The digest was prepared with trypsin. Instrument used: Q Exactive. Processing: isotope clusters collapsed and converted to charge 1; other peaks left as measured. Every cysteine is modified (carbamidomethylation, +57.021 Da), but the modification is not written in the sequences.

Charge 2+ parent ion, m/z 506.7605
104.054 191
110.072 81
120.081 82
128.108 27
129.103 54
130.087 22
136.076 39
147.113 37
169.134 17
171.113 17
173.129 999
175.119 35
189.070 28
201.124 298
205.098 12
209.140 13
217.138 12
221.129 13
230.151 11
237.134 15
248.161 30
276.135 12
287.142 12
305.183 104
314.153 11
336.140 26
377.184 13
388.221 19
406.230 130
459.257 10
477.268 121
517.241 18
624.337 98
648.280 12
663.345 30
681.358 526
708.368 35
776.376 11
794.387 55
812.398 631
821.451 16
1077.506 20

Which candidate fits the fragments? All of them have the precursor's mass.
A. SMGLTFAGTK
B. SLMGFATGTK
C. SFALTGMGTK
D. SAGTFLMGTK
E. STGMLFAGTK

SLMGFATGTK (B).

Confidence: near certain
Interpreted peaks:
104.054 → Imm-M
120.081 → Imm-F
129.103 → y1-H2O
130.087 → y1-NH3
147.113 → y1
173.129 → a2
189.070 → MG internal
201.124 → b2
205.098 → GF internal
230.151 → y2-H2O
248.161 → y2
276.135 → GFA internal
305.183 → y3
314.153 → b3-H2O
336.140 → MGF internal
377.184 → GFAT internal
388.221 → y4-H2O
406.230 → y4
459.257 → y5-H2O
477.268 → y5
624.337 → y6
663.345 → y7-H2O
681.358 → y7
794.387 → y8-H2O
812.398 → y8